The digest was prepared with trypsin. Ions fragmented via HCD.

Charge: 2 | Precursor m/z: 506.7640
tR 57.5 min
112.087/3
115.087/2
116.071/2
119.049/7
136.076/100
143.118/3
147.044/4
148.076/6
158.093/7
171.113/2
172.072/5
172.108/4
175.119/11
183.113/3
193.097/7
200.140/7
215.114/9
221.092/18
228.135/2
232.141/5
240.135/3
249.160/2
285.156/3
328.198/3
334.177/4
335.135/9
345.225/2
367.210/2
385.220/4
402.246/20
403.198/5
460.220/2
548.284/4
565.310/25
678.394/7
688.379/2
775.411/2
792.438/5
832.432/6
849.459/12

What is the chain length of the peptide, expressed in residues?
The peptide is 9 residues long.

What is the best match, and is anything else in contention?
YGNLYGLGR (confidence 0.99)

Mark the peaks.
mz,ion
112.087,imm R-NH3
136.076,imm Y
143.118,internal GL-CO
158.093,y1-NH3
171.113,internal GL
172.072,internal GN
175.119,y1
193.097,a2
200.140,internal NL-CO
215.114,y2-NH3
221.092,b2
228.135,internal NL
232.141,y2
285.156,internal GNL
328.198,y3-NH3
334.177,internal LYG
335.135,b3
345.225,y3
385.220,y4-NH3
402.246,y4
548.284,y5-NH3
565.310,y5
678.394,y6
775.411,y7-NH3
792.438,y7
832.432,y8-NH3
849.459,y8

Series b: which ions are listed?
b2 and b3.

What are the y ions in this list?
y1, y2, y3, y4, y5, y6, y7 and y8.

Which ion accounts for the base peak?
mz=136.076; ion=imm Y; description=the immonium ion of tyrosine

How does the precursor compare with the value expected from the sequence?
-0.3 ppm, based on a calculated m/z of 506.7642.